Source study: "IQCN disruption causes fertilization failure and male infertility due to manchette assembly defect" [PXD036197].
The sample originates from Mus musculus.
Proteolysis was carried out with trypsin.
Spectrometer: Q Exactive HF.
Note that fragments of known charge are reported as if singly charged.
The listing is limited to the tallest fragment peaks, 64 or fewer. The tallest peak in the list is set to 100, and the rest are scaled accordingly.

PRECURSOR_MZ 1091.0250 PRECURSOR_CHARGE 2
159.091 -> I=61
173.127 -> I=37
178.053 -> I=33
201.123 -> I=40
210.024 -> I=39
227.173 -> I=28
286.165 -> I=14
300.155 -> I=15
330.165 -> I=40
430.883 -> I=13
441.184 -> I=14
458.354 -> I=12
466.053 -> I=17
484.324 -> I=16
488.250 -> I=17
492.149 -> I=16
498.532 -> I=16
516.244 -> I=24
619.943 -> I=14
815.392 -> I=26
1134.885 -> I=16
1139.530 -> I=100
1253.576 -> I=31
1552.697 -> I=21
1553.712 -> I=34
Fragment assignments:
ion	m/z
y11+	1139.53
y12+	1253.58
b2+	201.12
b3+	330.17
b4+	516.24
b7+	815.39
a2+	173.13
a4+	488.25
IGE internal	300.16
Imm-W	159.09
Candidate peptides:
1. SLEWIGEINPSTGGTSYNQK 0.90
Modifications: none; Chemical formula: C95H145N25O34; Calculated monoisotopic mass: 2180.0386 Da; Explained intensity: 56%; Bonds covered: 6 of 19; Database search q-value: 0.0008; Stretches of unproven order: S1-L2, I5-E7, P10-K20